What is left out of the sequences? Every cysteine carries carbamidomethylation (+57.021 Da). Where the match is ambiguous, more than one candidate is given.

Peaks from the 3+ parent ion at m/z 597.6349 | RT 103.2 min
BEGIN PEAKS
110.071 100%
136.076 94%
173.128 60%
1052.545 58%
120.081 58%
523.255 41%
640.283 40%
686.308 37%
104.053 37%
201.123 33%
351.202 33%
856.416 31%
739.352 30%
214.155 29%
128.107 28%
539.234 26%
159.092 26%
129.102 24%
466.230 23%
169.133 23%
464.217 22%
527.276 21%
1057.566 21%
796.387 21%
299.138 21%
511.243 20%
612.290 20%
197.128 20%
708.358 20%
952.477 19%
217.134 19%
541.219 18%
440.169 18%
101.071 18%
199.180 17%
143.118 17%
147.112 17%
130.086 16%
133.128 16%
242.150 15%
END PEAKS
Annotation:
104.053	Imm-M
110.071	Imm-H
120.081	Imm-F
129.102	y(1)-H2O
130.086	y(1)-NH3
136.076	Imm-Y
147.112	y(1)
169.133	VP-CO internal
173.128	a(2)
197.128	VP internal
201.123	b(2)
351.202	y(3)
440.169	MNGH internal
466.230	y(4)
523.255	y(5)
612.290	a(6)
640.283	b(6)
686.308	y(6)
739.352	b(7)
856.416	y(8)
1052.545	y(10)
Candidates: {"VTMNGHVPVGLYGN(deam)GFK": "99%"}
Mods: deamidation on N14
Explained intensity: 67%
Bonds covered: 9 of 16
Protein match: MORC family CW-type zinc finger protein 3 (MORC3, Q14149)
Precursor neutral mass: 1789.883 Da
Order not shown by the fragments: V1-T2, M3-H6, P8-V9, G10-L11, G15-F16

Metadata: Origin (species): Homo sapiens. Conditions of this sample: material: cultured cells; method: SILAC triplex (light, medium, heavy), Q Exactive HCD DDA; mixed cell types: embryonic stem cells, embryonic stem cell-derived MSC, bone marrow-derived MSC; extract: nuclear protein fraction; fraction: 8. Protein cleavage by trypsin. Fragmented by HCD.